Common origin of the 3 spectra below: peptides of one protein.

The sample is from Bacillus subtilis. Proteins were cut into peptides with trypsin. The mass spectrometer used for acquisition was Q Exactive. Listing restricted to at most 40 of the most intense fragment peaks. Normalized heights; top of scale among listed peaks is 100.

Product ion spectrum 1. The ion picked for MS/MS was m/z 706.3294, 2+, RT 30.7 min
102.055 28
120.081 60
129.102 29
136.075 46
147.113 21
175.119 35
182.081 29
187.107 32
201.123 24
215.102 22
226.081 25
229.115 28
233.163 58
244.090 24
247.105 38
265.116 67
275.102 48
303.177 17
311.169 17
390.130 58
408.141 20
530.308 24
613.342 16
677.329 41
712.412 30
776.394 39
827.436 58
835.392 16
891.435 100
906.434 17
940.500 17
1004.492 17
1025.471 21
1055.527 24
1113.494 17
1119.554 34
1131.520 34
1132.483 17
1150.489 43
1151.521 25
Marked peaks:
y1 +R: 175.119
y2 +Q: 303.177
y4 +NL: 530.308
y5 +M[+15.9949]: 677.329
y6 +V: 776.394
y7 +D: 891.435
y9 +DI: 1119.554
b3 +EYD: 408.141
y5-CH4SO: 613.342
y6-CH4SO: 712.412
y7-CH4SO: 827.436
b2-H2O: 275.102
b3-H2O: 390.130
a1: 102.055
a2: 265.116
int. DV-CO: 187.107
int. DV: 215.102
immonium Y: 136.075
Leading candidate: EYDIDVM[+15.9949]NLQR
Estimated confidence: 99%
Could also be: none close

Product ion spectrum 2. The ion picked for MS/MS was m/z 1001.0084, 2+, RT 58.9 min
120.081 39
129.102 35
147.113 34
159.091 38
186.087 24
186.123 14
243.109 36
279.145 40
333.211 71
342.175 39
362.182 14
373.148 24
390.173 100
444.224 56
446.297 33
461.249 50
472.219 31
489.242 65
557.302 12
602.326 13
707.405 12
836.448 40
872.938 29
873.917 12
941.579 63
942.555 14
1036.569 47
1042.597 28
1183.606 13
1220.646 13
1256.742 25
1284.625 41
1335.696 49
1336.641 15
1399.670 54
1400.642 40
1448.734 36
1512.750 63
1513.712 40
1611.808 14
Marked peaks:
y1 +K: 147.113
y3 +SV: 333.211
y4 +I: 446.297
y6 +NF: 707.405
y7 +E: 836.448
y9 +SI: 1036.569
y10 +M[+15.9949]: 1183.606
y11 +T: 1284.625
y12 +D: 1399.670
y13 +L: 1512.750
y14 +V: 1611.808
b4: 390.173
b5 +V: 489.242
b6 +L: 602.326
y1-H2O: 129.102
y11-CH4SO: 1220.646
b4-NH3: 373.148
b5-NH3: 472.219
a4: 362.182
a5: 461.249
int. GQ: 186.087
int. GGQ: 243.109
int. GGQV: 342.175
immonium F: 120.081
Leading candidate: FGGQVLDTM[+15.9949]SIENFISVK
Estimated confidence: 99%
Could also be: none close

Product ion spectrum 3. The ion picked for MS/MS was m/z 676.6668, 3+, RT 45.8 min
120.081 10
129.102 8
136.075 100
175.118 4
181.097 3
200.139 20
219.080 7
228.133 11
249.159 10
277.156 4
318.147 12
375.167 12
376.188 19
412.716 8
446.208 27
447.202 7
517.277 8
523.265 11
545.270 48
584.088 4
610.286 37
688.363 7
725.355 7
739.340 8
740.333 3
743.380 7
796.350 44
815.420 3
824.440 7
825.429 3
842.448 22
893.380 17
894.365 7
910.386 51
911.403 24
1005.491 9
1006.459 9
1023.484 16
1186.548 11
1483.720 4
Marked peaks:
y1 +R: 175.118
y4 +GSG: 376.188
y5 +F: 523.265
y6 +S: 610.286
y7 +E: 739.340
y8 +G: 796.350
y9 +N: 910.386
y10 +L: 1023.484
y11 +Y: 1186.548
y14 +PTV: 1483.720
b2 +NI: 228.133
b3 +M[+15.9949]: 375.167
b4 +A: 446.208
b5 +V: 545.270
b7 +PT: 743.380
b8 +V: 842.448
b9 +Y: 1005.491
y9-NH3: 893.380
y10-NH3: 1006.459
b7-H2O: 725.355
b8-H2O: 824.440
b8-NH3: 825.429
a2: 200.139
a5: 517.277
int. M[+15.9949]A: 219.080
int. YL-CO: 249.159
int. YL: 277.156
int. M[+15.9949]AV: 318.147
int. PTVYLN: 688.363
immonium F: 120.081
immonium Y: 136.075
Leading candidate: NIM[+15.9949]AVPTVYLNGESFGSGR
Estimated confidence: 99%
Could also be: none close

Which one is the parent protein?
NADH dehydrogenase (ahpF, P42974).

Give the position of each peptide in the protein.
NIMAVPTVYLNGESFGSGR (166-184), FGGQVLDTMSIENFISVK (241-258), EYDIDVMNLQR (275-285).

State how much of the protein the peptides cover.
They cover 48 of 509 residues (9%).